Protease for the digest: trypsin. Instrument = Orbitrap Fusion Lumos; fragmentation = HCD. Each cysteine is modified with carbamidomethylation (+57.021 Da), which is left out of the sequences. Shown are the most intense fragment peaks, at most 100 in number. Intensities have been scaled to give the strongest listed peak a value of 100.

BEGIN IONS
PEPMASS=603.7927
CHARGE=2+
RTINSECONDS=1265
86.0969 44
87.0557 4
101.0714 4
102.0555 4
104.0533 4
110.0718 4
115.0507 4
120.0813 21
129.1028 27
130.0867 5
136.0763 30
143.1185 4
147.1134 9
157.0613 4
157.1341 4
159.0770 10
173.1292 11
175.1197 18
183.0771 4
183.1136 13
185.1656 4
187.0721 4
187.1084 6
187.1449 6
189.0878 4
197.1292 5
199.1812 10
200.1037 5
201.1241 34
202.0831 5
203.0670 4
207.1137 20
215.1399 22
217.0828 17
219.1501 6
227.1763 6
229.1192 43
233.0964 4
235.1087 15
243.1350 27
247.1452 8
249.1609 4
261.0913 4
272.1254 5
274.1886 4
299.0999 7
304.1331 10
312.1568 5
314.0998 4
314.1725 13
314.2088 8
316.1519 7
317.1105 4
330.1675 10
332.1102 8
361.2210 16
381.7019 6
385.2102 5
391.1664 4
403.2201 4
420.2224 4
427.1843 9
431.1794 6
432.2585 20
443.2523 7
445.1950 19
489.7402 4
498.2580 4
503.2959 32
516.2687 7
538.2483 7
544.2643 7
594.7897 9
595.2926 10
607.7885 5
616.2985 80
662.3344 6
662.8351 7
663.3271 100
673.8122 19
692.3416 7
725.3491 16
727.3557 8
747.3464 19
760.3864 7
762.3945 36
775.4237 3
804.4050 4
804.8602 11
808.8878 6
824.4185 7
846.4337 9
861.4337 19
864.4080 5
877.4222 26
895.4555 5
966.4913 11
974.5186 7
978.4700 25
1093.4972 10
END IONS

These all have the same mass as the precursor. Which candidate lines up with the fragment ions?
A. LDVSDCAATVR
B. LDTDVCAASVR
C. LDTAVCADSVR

Option B: LDTDVCAASVR.

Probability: 0.99
Peak identities:
- imm L/I, 86.10
- y1+, 175.12
- a2+, 201.12
- b2+, 229.12
- y2+, 274.19
- b3-H2O+, 312.16
- int. DTD-H2O, 314.10
- int. TDV, 316.15
- b3+, 330.17
- int. DTD, 332.11
- y3+, 361.22
- y7++, 381.70
- b4-H2O+, 427.18
- int. DTDV, 431.18
- y4+, 432.26
- b4+, 445.20
- y9++, 489.74
- y5+, 503.30
- a5+, 516.27
- y10-H2O++, 538.25
- b5+, 544.26
- precursor-H2O++, 594.79
- precursor-H2O++ isotope, 595.29
- y6+, 663.33
- y7+, 762.39
- y8+, 877.42
- y9+, 978.47
- y10+, 1093.50